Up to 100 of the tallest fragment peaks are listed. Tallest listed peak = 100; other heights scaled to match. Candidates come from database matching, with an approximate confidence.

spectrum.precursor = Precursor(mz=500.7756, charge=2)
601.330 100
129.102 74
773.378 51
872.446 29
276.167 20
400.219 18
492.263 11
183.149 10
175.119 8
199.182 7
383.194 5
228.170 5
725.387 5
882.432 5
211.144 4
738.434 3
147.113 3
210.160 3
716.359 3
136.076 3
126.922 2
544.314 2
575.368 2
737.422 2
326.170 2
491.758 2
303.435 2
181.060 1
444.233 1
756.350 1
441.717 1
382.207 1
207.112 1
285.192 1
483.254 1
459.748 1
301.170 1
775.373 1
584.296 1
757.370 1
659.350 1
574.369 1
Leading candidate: KVGDPVETR
Assignment confidence: 99%
Modified residues: none; Formula: C42H73N13O15; Precursor error: +1.7 ppm; Residues the ladder does not order: P5-E7
Peaks accounted for: {"175.12": "y1", "210.16": "b2-H2O", "211.14": "b2-NH3", "228.17": "b2", "276.17": "y2", "285.19": "b3", "301.17": "y5++", "326.17": "internal PVE", "382.21": "b4-H2O", "383.19": "b4-NH3", "400.22": "b4", "492.26": "precursor-NH3++", "601.33": "y5", "716.36": "y6", "725.39": "b7", "756.35": "y7-NH3", "773.38": "y7", "872.45": "y8"}

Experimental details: The digestion used trypsin. Fragmentation was done with HCD.